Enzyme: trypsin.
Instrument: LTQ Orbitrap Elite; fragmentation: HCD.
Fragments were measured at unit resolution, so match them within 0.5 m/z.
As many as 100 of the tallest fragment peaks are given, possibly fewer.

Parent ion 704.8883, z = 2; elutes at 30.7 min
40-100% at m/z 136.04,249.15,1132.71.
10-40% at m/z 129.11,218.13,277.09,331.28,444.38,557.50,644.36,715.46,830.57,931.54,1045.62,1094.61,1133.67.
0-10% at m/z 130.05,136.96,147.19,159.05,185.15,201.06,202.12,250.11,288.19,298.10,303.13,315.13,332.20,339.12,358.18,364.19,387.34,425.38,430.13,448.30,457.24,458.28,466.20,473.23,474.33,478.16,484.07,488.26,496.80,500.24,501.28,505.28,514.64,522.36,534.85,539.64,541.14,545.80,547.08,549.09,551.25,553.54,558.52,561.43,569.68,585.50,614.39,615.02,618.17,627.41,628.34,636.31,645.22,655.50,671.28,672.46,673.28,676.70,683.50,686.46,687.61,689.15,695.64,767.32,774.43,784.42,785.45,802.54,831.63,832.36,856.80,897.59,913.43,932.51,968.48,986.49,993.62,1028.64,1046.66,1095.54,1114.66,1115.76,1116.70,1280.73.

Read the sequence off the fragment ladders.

Taking the precursor at m/z 704.8883 with its charge of 2+, we get a neutral mass of 1407.762 Da.

From the C-terminus, the y series, with water plus one proton (19.018) as its origin:
y1 147.19: +128.17 = K/Q
y2 218.13: +70.94 = A
y3 331.28: +113.15 = L/I
y4 444.38: +113.10 = L/I
y5 557.50: +113.12 = L/I
y6 686.46: +128.96 = E
y8 830.57: +144.11 = a gap that may be G + S (this step gives no order)
y9 931.54: +100.97 = T
y10 1045.62: +114.08 = N
y11 1132.71: +87.09 = S
Beyond the last y ion, up to the whole peptide (MH+): 276.06 = a gap that may be E + F, or E + M(+15.99), or L/I + Y (this step gives no order)

Reading from the N-terminal end, the b series starts at a proton (1.007):
b2 277.09: +276.08 = a gap that may be E + F, or E + M(+15.99), or L/I + Y (this step gives no order)
b3 364.19: +87.10 = S
b? 636.31: +272.12 = a gap that this step does not resolve

b 636.31 plus y 830.57 differs from the neutral mass plus two protons by 57.10 = G
b 636.31 plus y 686.46 differs from the neutral mass plus two protons by 87.01 = S

Sequence with mass gaps: <gap 276.08>SNTGSELLLA(K/Q). I and L are not distinguished.

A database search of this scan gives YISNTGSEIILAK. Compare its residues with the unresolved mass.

The gap of 276.08 is YI, calculated 276.147.
Its calculated mass is 1407.761 Da, and the precursor gives 1407.762.

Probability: 99%
Peaks accounted for:
| m/z | ion |
|---|---|
| 129.11 | y1-H2O |
| 147.19 | y1 |
| 218.13 | y2 |
| 249.15 | a2 |
| 277.09 | b2 |
| 331.28 | y3 |
| 364.19 | b3 |
| 444.38 | y4 |
| 551.25 | a5 |
| 557.50 | y5 |
| 636.31 | b6 |
| 686.46 | y6 |
| 830.57 | y8 |
| 831.63 | y8 iso1 |
| 931.54 | y9 |
| 932.51 | y9 iso1 |
| 1028.64 | y10-NH3 |
| 1045.62 | y10 |
| 1046.66 | y10 iso1 |
| 1114.66 | y11-H2O |
| 1132.71 | y11 |
| 1133.67 | y11 iso1 |